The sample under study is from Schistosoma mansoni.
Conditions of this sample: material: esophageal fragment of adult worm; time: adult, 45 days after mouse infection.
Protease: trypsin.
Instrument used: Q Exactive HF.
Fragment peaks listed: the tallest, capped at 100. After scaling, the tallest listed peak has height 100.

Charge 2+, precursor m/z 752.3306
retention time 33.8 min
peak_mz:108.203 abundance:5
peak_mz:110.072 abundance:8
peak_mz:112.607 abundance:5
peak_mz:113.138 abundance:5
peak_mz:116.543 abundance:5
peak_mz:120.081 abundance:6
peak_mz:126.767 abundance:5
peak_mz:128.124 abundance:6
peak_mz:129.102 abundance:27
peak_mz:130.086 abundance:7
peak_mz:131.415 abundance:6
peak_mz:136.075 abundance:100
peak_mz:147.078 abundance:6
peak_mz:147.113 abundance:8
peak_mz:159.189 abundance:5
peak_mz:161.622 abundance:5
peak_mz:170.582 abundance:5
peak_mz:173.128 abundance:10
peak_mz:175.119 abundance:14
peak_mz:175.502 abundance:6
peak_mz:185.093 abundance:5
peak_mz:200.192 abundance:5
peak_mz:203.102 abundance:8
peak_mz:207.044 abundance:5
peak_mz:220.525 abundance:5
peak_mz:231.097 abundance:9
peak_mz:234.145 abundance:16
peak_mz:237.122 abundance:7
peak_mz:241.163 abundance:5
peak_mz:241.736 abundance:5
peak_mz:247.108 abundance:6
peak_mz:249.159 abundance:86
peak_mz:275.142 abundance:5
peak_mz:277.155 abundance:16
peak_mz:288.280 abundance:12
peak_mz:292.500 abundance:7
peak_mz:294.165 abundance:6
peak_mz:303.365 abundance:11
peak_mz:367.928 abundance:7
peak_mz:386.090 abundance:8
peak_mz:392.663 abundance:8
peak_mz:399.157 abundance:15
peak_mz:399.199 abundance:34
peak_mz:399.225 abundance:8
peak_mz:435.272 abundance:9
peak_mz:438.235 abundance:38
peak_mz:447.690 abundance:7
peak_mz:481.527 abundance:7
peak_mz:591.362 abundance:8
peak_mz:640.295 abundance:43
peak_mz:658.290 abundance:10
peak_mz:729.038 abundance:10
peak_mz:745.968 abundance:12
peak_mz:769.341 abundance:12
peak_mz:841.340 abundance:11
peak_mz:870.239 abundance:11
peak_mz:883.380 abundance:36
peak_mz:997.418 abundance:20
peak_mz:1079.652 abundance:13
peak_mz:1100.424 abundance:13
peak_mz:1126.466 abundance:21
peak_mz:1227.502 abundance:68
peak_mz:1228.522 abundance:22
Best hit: LYTENNESN[Deamidated]GFSK
Certainty: 98%
Could also be: none in contention
Modifications: deamidation on N9
Matched intensity: 57%
Backbone bonds with an ion: 9 of 12
Protein's organism: Schistosoma mansoni
Measured neutral mass: 1502.647 Da
Order not shown by the fragments: L1-Y2, S8-N9, G10-F11
Identified fragments:
147.113,y1
234.145,y2
438.235,y4
640.295,y6
769.341,y7
883.380,y8
997.418,y9
1126.466,y10
1227.502,y11
277.155,b2
129.102,y1-H2O
130.086,y1-NH3
249.159,a2
203.102,int. TE-CO
231.097,int. TE
120.081,imm F
136.075,imm Y